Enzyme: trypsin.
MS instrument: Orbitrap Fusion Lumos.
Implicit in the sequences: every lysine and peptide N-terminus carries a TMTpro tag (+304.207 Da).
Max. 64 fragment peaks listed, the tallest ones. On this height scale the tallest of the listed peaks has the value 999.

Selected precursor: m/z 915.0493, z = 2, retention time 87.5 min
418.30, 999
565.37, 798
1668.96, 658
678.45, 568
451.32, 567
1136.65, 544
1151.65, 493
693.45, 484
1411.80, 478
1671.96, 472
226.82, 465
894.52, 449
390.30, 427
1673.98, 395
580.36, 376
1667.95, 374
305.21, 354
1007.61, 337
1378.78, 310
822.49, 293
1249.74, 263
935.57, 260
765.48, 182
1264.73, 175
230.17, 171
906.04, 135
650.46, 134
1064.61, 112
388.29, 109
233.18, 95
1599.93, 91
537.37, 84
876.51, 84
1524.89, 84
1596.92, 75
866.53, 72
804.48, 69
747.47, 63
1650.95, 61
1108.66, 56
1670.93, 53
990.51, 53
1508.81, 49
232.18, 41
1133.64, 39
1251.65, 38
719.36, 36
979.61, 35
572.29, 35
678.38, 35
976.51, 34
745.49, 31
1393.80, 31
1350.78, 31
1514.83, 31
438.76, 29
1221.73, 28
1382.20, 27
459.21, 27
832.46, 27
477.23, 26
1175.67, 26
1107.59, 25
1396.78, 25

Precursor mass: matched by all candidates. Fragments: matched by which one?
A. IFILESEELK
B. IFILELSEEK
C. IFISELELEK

Option C, IFISELELEK. Matched ions (b and y): 12 for A, 10 for B and 18 for C.

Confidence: very strong
What each peak is: y1 = 451.32, y2 = 580.36, y3 = 693.45, y4 = 822.49, y5 = 935.57, y6 = 1064.61, y7 = 1151.65, y8 = 1264.73, y9 = 1411.80, b1 = 418.30, b2 = 565.37, b3 = 678.45, b4 = 765.48, b5 = 894.52, b6 = 1007.61, b7 = 1136.65, b8 = 1249.74, b9 = 1378.78, y4-H2O = 804.48, y7-H2O = 1133.64, y9-H2O = 1393.80, b4-H2O = 747.47, b5-H2O = 876.51, a1 = 390.30, a2 = 537.37, a3 = 650.46, a5 = 866.53, a7 = 1108.66, a8 = 1221.73, a9 = 1350.78, precursor-H2O^2+ = 906.04, internal FISE = 477.23, cleaved tag = 305.21